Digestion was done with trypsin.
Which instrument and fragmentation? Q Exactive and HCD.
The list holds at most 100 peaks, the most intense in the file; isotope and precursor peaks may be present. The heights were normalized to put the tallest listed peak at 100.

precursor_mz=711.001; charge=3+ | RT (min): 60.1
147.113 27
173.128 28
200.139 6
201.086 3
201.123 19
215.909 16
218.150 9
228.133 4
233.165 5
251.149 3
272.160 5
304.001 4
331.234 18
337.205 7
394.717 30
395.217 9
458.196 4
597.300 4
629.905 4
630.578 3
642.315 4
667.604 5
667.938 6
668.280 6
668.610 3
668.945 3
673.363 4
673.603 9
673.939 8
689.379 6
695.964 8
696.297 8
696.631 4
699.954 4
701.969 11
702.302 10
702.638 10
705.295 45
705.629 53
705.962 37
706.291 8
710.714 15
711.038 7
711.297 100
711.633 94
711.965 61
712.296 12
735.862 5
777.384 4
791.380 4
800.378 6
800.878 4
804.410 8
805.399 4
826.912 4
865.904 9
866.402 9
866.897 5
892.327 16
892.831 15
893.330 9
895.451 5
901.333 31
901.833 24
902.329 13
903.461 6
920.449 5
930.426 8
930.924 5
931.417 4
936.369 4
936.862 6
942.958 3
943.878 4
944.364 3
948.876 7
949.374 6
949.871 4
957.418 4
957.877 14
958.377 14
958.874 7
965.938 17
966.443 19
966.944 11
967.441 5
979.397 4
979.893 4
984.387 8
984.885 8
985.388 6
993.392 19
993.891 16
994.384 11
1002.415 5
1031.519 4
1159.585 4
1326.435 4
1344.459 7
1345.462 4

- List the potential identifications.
  * SLAEMESSHQQVMQELQR 0.99

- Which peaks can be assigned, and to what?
  173.13 (a2+) | 201.12 (b2+) | 966.44 (y16++ isotope) | 965.94 (y16++) | 966.94 (y16++ 2nd isotope) | 865.90 (y14++) | 866.40 (y14++ isotope) | 804.41 (y6+) | 930.43 (y15++) | 800.38 (y13++) | 903.46 (y7+) | 272.16 (b3+) | 967.44 (y16++ 3rd isotope) | 735.86 (y12++) | 930.92 (y15++ isotope) | 866.90 (y14++ 2nd isotope) | 673.36 (y5+) | 957.42 (y16-NH3++) | 1159.59 (y9+) | 800.88 (y13++ isotope) | 1031.52 (y8+) | 791.38 (y13-H2O++)

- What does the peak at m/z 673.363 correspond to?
  The ion observed at m/z 673.363 is y5+. It represents the last 5 residues (QELQR), charge 1+.

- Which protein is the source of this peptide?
  TRIO and F-actin binding protein (TRIOBP, F6RV75), residues 398 to 415.

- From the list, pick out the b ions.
  b2 and b3.

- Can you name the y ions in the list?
  y5, y6, y7, y8, y9, y12, y13, y14, y15 and y16.